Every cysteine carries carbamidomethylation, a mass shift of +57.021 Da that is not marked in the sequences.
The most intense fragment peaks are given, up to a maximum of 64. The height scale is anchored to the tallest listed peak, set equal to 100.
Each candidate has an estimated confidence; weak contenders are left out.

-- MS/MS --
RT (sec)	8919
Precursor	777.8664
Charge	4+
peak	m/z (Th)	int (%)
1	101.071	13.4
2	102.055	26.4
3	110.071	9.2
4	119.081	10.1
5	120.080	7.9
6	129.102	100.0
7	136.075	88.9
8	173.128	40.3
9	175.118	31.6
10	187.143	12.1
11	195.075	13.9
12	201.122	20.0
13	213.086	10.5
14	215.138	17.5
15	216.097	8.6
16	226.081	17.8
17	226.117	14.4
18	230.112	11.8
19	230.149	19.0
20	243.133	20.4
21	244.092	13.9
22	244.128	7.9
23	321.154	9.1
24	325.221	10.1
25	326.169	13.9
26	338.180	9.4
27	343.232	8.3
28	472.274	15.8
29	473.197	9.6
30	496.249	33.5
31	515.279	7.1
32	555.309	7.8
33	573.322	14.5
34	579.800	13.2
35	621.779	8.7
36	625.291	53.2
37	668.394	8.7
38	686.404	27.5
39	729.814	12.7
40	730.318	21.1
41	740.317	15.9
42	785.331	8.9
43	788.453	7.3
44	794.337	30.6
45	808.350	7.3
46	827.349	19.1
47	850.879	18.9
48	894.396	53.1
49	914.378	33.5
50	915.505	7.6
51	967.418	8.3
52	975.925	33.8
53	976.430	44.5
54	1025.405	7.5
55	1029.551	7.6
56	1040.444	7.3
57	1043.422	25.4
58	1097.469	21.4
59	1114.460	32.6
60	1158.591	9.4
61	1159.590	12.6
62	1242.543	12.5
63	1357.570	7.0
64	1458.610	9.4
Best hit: TKLETITQNEYSLETDKAESSDEGTYR (almost certain)
Mods: none; Calculated mass: 3107.4419 Da; Explained intensity: 84%; Bonds covered: 23 of 26; Residues whose order the peaks leave open: T1-K2, T7-Q8, G24-T25
Identified fragments: {"136.08": "Imm-Y", "625.29": "y5", "894.40": "y16++", "976.43": "y17++ M+1", "173.13": "int SL-CO", "975.93": "y17++", "496.25": "y4", "914.38": "y8", "1114.46": "y10", "175.12": "y1", "794.34": "y14++", "686.40": "b6", "102.06": "Imm-E", "1043.42": "y9", "1097.47": "y19++", "730.32": "y13++ M+1", "243.13": "int LE", "201.12": "int SL", "827.35": "y7", "230.15": "b2", "850.88": "y15++", "226.08": "int NE-H2O", "215.14": "int TI", "740.32": "y6", "472.27": "b4", "573.32": "b5", "244.09": "int NE", "101.07": "Imm-Q", "579.80": "b10++", "729.81": "y13++", "1159.59": "b10 M+1", "1242.54": "y11", "187.14": "int TI-CO", "230.11": "int TQ", "325.22": "b3-H2O", "473.20": "int TQNE", "1158.59": "b10", "338.18": "y2", "321.15": "y2-NH3", "785.33": "y14-H2O++", "621.78": "y11++", "668.39": "b6-H2O", "216.10": "int NE-CO", "343.23": "b3", "967.42": "y17-NH3++", "244.13": "int DK", "555.31": "b5-H2O", "915.51": "b8", "1029.55": "b9", "1025.41": "y9-H2O", "1040.44": "y18++", "808.35": "y21+++", "515.28": "b9++", "1357.57": "y12"}

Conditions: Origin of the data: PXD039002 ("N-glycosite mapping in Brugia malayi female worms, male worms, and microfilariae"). The sample was taken from Brugia malayi. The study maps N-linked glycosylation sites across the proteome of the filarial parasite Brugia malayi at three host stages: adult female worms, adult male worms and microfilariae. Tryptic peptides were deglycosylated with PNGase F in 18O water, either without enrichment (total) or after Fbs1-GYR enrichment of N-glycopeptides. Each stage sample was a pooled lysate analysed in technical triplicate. Conditions of this sample: material: whole worms; time: adult male; treatment: PNGase F deglycosylation in 18O water; extract: total tryptic peptides (no enrichment). Peptides were produced with trypsin as the protease. Instrument = Q Exactive.